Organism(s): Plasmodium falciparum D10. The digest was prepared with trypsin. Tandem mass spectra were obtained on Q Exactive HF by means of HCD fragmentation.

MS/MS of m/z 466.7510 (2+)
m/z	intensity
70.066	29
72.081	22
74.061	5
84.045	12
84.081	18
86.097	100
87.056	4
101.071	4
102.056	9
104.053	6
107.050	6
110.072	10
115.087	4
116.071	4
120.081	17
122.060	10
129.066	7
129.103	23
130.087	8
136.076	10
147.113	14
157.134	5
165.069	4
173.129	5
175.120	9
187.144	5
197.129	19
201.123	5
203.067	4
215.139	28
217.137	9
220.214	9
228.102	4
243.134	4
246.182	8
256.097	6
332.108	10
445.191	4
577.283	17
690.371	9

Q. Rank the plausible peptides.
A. EILSDEVK
Confidence: very likely, 95%

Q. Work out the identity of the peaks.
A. 72.081 imm. V | 84.045 imm. E-H2O | 84.081 imm. K-NH3 | 86.097 imm. L/I | 102.056 a1 | 129.103 y1-H2O | 130.087 y1-NH3 | 147.113 y1 | 173.129 internal-LS-CO | 201.123 internal-LS | 203.067 internal-SD | 215.139 a2 | 243.134 b2 | 246.182 y2 | 332.108 internal-SDE | 445.191 internal-LSDE | 577.283 y5 | 690.371 y6

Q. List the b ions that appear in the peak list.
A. b2.

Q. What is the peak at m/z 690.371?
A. The identity of the m/z 690.371 peak is y6: the last 6 residues (LSDEVK), charge 1+.

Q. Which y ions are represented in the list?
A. y1, y2, y5 and y6.

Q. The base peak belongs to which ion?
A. Ion: imm. L/I. m/z: 86.097. Corresponds to the immonium ion of leucine or isoleucine.